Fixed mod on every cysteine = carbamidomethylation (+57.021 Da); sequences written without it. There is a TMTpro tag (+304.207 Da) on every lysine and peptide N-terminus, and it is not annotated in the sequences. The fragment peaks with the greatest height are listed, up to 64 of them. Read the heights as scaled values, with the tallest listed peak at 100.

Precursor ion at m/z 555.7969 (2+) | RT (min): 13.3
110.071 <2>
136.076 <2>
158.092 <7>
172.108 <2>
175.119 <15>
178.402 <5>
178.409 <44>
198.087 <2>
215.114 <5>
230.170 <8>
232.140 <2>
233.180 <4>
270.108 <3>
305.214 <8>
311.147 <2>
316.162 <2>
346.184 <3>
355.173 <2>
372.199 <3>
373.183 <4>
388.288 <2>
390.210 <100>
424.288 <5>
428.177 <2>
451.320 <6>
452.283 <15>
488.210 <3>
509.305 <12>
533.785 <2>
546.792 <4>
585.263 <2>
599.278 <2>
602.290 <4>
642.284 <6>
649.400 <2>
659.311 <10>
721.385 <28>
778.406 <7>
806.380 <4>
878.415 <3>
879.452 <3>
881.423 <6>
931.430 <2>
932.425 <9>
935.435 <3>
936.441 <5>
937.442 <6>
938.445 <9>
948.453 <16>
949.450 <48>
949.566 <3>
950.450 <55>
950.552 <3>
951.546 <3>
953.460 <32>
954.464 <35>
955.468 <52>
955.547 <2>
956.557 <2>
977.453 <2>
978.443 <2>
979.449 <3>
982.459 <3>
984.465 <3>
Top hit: FGPDGTGR (prob. 99%)
PTMs: only the fixed ones
Monoisotopic mass: 1109.5790 Da
Error: +0.2 ppm
Matched intensity: 38%
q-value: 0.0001
Source protein: A-kinase anchor protein 8 (AKAP8, O43823)
Position in protein: 296-303
Measured neutral mass: 1109.579 Da
Explained peaks:
158.092: y1-NH3
175.119: y1
215.114: y2-NH3
232.140: y2
270.108: int(GPD)
305.214: intact tag
316.162: y3-NH3
372.199: y4-H2O
373.183: y4-NH3
390.210: y4
424.288: a1
428.177: int(PDGTG)
452.283: b1
488.210: y5-NH3
509.305: b2
546.792: parent-H2O²⁺
585.263: y6-NH3
602.290: y6
642.284: y7-NH3
659.311: y7
721.385: b4
778.406: b5
879.452: b6

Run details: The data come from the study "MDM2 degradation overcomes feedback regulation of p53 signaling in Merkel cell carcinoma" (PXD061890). The sample derives from Homo sapiens. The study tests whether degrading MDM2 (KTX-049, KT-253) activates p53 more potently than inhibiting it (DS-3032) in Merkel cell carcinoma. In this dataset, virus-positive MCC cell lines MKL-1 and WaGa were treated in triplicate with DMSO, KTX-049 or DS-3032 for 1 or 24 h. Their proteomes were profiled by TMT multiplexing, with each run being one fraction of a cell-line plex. The digesting enzyme was trypsin. Fragment spectra were generated by HCD and measured on Orbitrap Fusion Lumos.